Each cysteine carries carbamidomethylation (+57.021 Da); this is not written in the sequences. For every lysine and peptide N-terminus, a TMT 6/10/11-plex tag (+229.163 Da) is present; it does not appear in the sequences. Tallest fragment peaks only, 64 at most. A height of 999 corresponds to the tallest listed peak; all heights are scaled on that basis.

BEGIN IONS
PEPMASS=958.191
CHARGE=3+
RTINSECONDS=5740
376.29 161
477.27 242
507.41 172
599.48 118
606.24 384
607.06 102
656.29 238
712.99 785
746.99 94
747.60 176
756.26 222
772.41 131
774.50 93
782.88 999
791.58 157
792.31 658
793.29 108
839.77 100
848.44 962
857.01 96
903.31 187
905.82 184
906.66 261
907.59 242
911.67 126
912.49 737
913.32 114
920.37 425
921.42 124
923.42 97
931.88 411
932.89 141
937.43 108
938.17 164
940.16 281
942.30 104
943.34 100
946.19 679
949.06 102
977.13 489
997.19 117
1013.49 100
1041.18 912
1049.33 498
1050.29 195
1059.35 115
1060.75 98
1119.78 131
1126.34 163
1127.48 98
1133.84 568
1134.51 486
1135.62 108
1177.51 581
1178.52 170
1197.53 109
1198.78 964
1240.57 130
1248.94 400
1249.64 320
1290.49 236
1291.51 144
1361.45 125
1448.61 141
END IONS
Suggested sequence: LYHEQLLANLSAIQEQWETK (confident, 99%)
Mods: only the fixed ones | Elemental formula: C125[13C]8H208N30[15N]2O38 | Calculated mass: 2871.5536 Da | Intensity explained: 68% | Cleavages seen: 13 of 19 | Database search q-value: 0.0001 | From protein: Consortin (Cnst, Q8CBC4) | Protein positions: 210-229 | Measured neutral mass: 2871.551 Da | Order not shown by the fragments: L1-L6, L7-A8
Annotated peaks: 782.88 = b12-H2O^2+; 1198.78 = b18^2+; 848.44 = b13^2+; 1041.18 = b16^2+; 712.99 = b10^2+; 912.49 = b14^2+; 792.31 = y4; 1177.51 = y7; 1133.84 = b17^2+; 1049.33 = y6; 977.13 = b15^2+; 920.37 = y5; 1248.94 = b19^2+; 606.24 = y3; 477.27 = y2; 656.29 = b9^2+; 1290.49 = y8; 756.26 = b11^2+; 1050.29 = y6 M+1; 903.31 = y5-NH3 or b14-H2O^2+; 507.41 = b6^2+; 1178.52 = y7 M+1; 376.29 = y1; 1291.51 = y8 M+1; 1448.61 = y10; 772.41 = b4 or y11-H2O^2+; 921.42 = y5 M+1; 599.48 = b8^2+; 1197.53 = b8; 793.29 = y4 M+1; 607.06 = y3 M+1; 1013.49 = b6

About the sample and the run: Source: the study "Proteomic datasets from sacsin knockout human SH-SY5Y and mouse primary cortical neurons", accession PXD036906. Organism: Mus musculus. Protein cleavage by trypsin. Spectra were acquired by CID fragmentation. Fragment tolerance: 0.5 m/z.